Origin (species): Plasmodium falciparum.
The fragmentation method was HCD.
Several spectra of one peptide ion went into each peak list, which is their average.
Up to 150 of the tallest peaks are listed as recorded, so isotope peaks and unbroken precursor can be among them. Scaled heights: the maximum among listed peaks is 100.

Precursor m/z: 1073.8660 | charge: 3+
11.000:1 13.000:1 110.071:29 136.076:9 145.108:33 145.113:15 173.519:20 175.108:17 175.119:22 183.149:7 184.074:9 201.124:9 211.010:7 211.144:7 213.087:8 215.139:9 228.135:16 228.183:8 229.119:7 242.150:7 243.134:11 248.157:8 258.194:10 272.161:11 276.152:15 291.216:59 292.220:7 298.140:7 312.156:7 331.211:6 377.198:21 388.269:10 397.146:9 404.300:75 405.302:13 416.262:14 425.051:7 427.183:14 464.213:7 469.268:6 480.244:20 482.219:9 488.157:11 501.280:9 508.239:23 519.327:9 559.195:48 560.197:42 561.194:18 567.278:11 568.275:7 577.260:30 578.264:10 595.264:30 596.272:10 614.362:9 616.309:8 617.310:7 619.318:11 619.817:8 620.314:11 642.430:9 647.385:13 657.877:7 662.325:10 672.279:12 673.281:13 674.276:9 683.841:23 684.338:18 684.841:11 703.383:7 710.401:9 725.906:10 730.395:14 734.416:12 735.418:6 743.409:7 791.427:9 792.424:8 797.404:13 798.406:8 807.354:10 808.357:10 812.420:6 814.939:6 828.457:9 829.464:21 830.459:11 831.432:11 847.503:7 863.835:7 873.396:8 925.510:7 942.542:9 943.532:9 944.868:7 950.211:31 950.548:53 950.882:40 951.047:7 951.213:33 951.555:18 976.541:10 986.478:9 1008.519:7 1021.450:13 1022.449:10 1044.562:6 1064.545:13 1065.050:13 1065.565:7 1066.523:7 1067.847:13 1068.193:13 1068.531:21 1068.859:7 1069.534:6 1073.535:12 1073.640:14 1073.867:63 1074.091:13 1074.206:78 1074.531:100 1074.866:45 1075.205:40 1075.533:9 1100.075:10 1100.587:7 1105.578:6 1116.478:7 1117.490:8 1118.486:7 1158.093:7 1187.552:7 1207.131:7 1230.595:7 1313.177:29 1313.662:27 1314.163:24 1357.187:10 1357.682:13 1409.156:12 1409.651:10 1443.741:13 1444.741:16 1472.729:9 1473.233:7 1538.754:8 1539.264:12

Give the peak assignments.
291.216 y1; 404.300 y2; 519.327 y3; 647.385 y5; 734.416 y6; 847.503 y7; 976.541 y8; 725.906 y11++; 791.427 y12++; 1100.075 y17++; 1207.131 y19++; 1313.177 y21++; 1472.729 y24++; 276.152 b1; 377.198 b2; 508.239 b3; 807.354 b6; 1021.450 b8; 577.260 b4-H2O; 248.157 a1; 480.244 a3; 1073.867 prec+++; 312.156 internal PDV; 427.183 internal PDVD; 145.108 tag ion; 292.220 y1 13C; 405.302 y2 13C; 578.264 b4-H2O 13C; 735.418 y6 13C; 808.357 b6 13C; 1022.449 b8 13C; 1074.206 prec+++ 13C; 1074.531 prec+++ 13C2; 1074.866 prec+++ 13C3; 1100.587 y17++ 13C; 1313.662 y21++ 13C; 1314.163 y21++ 13C2; 1473.233 y24++ 13C

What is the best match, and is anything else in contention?
  [iTRAQ4plex]-MTMSPDVDLEEFVMSK[iTRAQ4plex]DELSGADIK[iTRAQ4plex]: confident

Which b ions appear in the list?
b1, b2, b3, b6 and b8.